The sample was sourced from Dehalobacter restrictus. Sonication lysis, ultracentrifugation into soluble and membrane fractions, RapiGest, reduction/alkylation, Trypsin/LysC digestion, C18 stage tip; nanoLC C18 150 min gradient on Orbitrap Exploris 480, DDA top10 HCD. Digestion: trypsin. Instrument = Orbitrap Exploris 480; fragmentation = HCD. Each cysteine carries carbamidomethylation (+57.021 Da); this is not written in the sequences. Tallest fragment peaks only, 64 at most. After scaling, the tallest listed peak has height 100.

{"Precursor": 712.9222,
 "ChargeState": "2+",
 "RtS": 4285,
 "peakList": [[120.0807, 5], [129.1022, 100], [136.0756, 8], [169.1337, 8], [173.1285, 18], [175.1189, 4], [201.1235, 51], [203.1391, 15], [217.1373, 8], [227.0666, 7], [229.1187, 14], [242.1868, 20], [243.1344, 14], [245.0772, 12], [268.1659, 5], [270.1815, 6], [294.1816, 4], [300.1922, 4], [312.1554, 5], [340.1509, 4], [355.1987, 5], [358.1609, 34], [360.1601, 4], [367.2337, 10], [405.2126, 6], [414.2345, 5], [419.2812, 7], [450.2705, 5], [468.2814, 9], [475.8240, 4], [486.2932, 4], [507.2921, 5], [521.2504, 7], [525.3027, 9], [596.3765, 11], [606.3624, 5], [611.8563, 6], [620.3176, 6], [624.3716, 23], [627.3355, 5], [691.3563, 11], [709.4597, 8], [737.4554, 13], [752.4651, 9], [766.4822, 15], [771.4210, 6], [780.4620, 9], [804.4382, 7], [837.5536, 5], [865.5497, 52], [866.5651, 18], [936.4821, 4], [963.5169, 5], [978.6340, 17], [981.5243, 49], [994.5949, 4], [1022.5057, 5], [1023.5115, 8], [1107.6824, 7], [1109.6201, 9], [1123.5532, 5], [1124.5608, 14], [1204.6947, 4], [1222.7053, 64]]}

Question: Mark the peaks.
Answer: {"203.1391": "y2", "242.1868": "b2", "268.1659": "PLG internal", "270.1815": "LGV internal", "340.1509": "LED-H2O internal", "355.1987": "PLGS internal", "358.1609": "LED internal", "468.2814": "PLGSL internal", "525.3027": "PLGSLG internal", "596.3765": "b6", "611.8563": "b12^2", "709.4597": "b7", "766.4822": "b8", "837.5536": "a9", "865.5497": "b9", "978.6340": "b10", "1107.6824": "b11", "1204.6947": "b12-H2O", "1222.7053": "b12"}

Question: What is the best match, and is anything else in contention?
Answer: IKPLGSLGVLEDIA
Match confidence: 0.99

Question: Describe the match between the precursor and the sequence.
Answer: +0.9 ppm, based on a calculated m/z of 712.9216.